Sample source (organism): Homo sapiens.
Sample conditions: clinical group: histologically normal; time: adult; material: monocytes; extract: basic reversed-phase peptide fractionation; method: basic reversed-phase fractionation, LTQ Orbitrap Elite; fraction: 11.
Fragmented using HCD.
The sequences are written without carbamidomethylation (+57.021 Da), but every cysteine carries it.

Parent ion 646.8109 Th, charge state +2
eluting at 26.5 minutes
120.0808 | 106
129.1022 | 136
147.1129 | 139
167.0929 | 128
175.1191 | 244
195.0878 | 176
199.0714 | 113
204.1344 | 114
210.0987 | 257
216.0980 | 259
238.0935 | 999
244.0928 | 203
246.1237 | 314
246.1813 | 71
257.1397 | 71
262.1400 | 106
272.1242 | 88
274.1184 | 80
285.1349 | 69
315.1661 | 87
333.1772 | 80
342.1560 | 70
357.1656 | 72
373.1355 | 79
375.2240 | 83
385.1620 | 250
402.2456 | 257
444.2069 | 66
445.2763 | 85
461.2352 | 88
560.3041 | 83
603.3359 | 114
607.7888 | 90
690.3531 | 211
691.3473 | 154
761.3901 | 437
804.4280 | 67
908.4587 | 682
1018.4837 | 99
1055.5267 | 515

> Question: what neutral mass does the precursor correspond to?
M = (m/z − 1.00728) × 2 = 1291.607 Da.

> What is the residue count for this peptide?
It has 11 residues.

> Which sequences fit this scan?
[+43.0058]-GHFFASQTAQR
Certainty: 99%

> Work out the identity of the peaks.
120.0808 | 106 Imm-F
129.1022 | 136 ?
147.1129 | 139 ?
167.0929 | 128 ?
175.1191 | 244 y1
195.0878 | 176 ?
199.0714 | 113 ?
204.1344 | 114 ?
210.0987 | 257 a2
216.0980 | 259 internal-SQ
238.0935 | 999 b2
244.0928 | 203 ?
246.1237 | 314 ?
246.1813 | 71 ?
257.1397 | 71 internal-HF-CO
262.1400 | 106 ?
272.1242 | 88 ?
274.1184 | 80 ?
285.1349 | 69 internal-HF
315.1661 | 87 ?
333.1772 | 80 ?
342.1560 | 70 ?
357.1656 | 72 a3
373.1355 | 79 ?
375.2240 | 83 ?
385.1620 | 250 b3
402.2456 | 257 ?
444.2069 | 66 ?
445.2763 | 85 ?
461.2352 | 88 ?
560.3041 | 83 ?
603.3359 | 114 ?
607.7888 | 90 ?
690.3531 | 211 y6
691.3473 | 154 ?
761.3901 | 437 y7
804.4280 | 67 ?
908.4587 | 682 y8
1018.4837 | 99 ?
1055.5267 | 515 y9